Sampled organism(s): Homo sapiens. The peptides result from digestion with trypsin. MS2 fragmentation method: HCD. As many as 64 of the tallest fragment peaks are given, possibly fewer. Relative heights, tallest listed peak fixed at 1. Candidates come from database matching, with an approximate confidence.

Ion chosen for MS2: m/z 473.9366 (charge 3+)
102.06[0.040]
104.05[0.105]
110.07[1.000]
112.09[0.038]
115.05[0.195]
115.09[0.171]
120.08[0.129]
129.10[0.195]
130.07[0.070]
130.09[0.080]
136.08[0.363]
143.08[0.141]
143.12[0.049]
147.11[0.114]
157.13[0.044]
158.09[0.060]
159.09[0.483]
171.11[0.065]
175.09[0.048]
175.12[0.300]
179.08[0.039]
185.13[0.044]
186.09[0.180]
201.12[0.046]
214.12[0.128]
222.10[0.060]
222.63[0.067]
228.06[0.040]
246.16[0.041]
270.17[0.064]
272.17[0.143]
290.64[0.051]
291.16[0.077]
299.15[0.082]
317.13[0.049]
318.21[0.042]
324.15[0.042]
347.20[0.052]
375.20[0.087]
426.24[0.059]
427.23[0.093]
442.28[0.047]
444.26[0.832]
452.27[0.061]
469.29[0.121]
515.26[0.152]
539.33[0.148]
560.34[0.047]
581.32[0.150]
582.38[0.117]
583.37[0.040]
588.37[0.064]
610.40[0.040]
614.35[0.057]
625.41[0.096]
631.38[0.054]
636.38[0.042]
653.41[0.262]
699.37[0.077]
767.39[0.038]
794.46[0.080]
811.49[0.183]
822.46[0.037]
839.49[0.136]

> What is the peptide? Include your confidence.
[+43.0058]-RVGIIAWHPTAR
Confidence: 99%

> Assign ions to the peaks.
110.07 (immonium H), 444.26 (y4+), 159.09 (immonium W), 175.12 (y1+), 653.41 (b6+), 811.49 (a7+), 581.32 (y5+), 839.49 (b7+), 214.12 (y4-NH3++), 469.29 (b4+), 625.41 (a6+), 427.23 (y4-NH3+), 375.20 (y6-H2O++), 291.16 (y5++), 222.63 (y4++), 171.11 (internal GI), 158.09 (y1-NH3+), 426.24 (y4-H2O+), 347.20 (y3+), 143.12 (internal GI-CO), 185.13 (internal IA), 157.13 (internal IA-CO), 636.38 (b6-NH3+), 324.15 (internal WH), 246.16 (y2+), 767.39 (y6+), 112.09 (immonium R-NH3), 822.46 (b7-NH3+)